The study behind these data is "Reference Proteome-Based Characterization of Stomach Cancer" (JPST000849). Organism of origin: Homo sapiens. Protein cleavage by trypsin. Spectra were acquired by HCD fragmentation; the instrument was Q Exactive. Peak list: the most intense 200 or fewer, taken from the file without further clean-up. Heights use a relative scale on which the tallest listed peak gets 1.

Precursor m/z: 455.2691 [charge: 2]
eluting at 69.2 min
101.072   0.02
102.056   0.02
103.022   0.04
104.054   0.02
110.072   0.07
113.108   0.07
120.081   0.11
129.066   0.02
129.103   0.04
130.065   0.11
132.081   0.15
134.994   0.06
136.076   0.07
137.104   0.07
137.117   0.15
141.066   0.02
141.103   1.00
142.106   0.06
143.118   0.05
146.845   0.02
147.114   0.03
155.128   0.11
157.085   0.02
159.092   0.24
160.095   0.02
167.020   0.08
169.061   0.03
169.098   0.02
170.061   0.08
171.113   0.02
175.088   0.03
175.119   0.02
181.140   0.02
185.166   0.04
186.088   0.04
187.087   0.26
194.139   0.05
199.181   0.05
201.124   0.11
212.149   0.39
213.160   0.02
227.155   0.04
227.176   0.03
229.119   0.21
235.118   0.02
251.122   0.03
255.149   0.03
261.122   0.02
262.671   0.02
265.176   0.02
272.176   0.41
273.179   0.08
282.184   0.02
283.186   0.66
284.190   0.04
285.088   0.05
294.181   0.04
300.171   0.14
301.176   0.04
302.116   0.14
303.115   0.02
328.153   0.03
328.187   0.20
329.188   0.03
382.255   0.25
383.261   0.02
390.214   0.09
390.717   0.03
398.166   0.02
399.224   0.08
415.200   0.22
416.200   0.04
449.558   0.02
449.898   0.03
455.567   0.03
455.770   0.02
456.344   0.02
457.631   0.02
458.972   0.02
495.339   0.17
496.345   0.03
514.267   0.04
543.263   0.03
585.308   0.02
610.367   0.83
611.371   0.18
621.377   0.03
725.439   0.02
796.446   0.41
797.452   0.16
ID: LWDLVAGK(+8)
Confidence in the match: very strong, 99%
Modifications: a heavy SILAC label on K8
Elemental formula: C37[13C]6H68N8[15N]2O11
Calculated monoisotopic mass: 908.5211 Da
Precursor mass error: +2.8 ppm
Cleavages seen: 7 of 7
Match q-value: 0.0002
Neutral mass: 908.524 Da
Peak assignments: 101.072 -> internal-AG-CO, 129.066 -> internal-AG, 137.117 -> y1-H2O, 143.118 -> internal-VA-CO, 155.128 -> y1, 159.092 -> Imm-W, 160.095 -> Imm-W 13C, 171.113 -> internal-VA, 185.166 -> internal-LV-CO, 194.139 -> y2-H2O, 201.124 -> internal-DL-CO, 212.149 -> y2, 213.160 -> internal-LV, 229.119 -> internal-DL, 265.176 -> y3-H2O, 272.176 -> a2, 273.179 -> a2 13C, 283.186 -> y3, 284.190 -> y3 13C, 300.171 -> b2, 301.176 -> b2 13C, 302.116 -> internal-WD, 328.187 -> internal-DLV, 329.188 -> internal-DLV 13C, 382.255 -> y4, 383.261 -> y4 13C, 390.214 -> y7-NH3^2+, 390.717 -> y7-NH3^2+ 13C, 399.224 -> internal-DLVA, 415.200 -> b3, 416.200 -> b3 13C, 495.339 -> y5, 496.345 -> y5 13C, 514.267 -> internal-WDLV, 610.367 -> y6, 611.371 -> y6 13C, 796.446 -> y7, 797.452 -> y7 13C